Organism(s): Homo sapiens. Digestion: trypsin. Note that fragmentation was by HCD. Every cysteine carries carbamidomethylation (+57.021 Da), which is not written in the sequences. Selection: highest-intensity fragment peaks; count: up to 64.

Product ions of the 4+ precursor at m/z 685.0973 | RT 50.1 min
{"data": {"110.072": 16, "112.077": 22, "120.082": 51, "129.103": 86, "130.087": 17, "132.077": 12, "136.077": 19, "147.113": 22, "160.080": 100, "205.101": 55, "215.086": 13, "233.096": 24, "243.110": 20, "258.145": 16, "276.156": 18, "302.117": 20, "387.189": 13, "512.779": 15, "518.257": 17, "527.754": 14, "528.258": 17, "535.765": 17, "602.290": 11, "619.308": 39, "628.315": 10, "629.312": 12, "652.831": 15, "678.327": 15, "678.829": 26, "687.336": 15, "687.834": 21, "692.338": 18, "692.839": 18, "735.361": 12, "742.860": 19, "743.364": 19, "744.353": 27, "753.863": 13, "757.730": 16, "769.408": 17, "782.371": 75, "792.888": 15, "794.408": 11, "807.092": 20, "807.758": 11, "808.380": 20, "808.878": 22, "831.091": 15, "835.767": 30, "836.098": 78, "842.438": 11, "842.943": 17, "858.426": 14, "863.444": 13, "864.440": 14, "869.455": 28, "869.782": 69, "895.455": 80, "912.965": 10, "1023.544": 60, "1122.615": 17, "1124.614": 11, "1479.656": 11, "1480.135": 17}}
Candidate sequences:
1. MTSFHRFFFTANQVKIYTNQEK - 0.99
Modifications: none; Calculated mass: 2736.3482 Da; Backbone bonds with an ion: 14 of 21; Order taken from the database: S3-F4, H5-F8, F9-A11, N19-Q20
Labelled peaks: 110.072 -> imm H, 120.082 -> imm F, 129.103 -> y1-18, 130.087 -> y1-17, 136.077 -> imm Y, 147.113 -> y1, 205.101 -> a2, 215.086 -> b2-18, 233.096 -> b2, 243.110 -> internal NQ, 258.145 -> y2-18, 276.156 -> y2, 302.117 -> b3-18, 387.189 -> y3-17, 518.257 -> y4, 527.754 -> b8^2+, 528.258 -> b8^2+ iso1, 619.308 -> y5, 678.327 -> b11-18^2+, 687.336 -> b11^2+, 687.834 -> b11^2+ iso1, 744.353 -> b12^2+, 757.730 -> y18^3+, 782.371 -> y6, 808.380 -> b13^2+, 808.878 -> b13^2+ iso1, 835.767 -> y20^3+, 836.098 -> y20^3+ iso1, 842.438 -> y14^2+, 842.943 -> y14^2+ iso1, 869.455 -> y21^3+, 869.782 -> y21^3+ iso1, 895.455 -> y7, 912.965 -> b15-18^2+, 1023.544 -> y8, 1122.615 -> y9